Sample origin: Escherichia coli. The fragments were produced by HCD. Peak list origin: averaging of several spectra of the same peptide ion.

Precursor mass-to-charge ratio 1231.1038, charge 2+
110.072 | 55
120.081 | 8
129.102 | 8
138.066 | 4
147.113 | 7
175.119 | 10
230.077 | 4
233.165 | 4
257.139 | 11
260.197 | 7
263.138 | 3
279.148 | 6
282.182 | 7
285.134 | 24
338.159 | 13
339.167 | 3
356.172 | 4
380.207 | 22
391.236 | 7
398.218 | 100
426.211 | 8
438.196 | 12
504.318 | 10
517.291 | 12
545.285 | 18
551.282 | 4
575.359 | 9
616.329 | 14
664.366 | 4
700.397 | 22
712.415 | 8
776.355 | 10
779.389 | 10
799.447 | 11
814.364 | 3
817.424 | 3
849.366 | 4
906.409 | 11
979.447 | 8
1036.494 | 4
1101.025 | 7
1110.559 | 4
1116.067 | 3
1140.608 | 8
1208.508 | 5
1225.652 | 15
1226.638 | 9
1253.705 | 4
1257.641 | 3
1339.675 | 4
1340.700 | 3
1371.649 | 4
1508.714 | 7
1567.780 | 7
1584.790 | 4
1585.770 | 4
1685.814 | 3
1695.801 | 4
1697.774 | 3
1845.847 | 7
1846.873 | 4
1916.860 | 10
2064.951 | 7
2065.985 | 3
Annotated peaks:
mz,ion
147.113,y1
260.197,y2
391.236,y3
504.318,y4
575.359,y5
712.415,y6
799.447,y7
1140.608,y10
1253.705,y11
1584.790,y14
1845.847,y16
1101.025,y19^2+
398.218,b3
545.285,b4
616.329,b5
776.355,b6
1208.508,b10
979.447,b17^2+
129.102,y1-H2O
1567.780,y14-NH3
380.207,b3-H2O
233.165,a2
517.291,a4
257.139,int(HF-CO)
285.134,int(HF)
356.172,int(HFA)
110.072,imm(H)
120.081,imm(F)
1585.770,y14 isotope
1846.873,y16 isotope
Assignment: FIHFAC[Carbamidomethyl]TSEDINNLSHALMLK
Est. probability: 99%
Modifications: carbamidomethylation on C6
Monoisotopic mass: 2460.1930 Da
Matched intensity: 65%
Order not shown by the fragments: F1-I2, S8-D10, N12-L14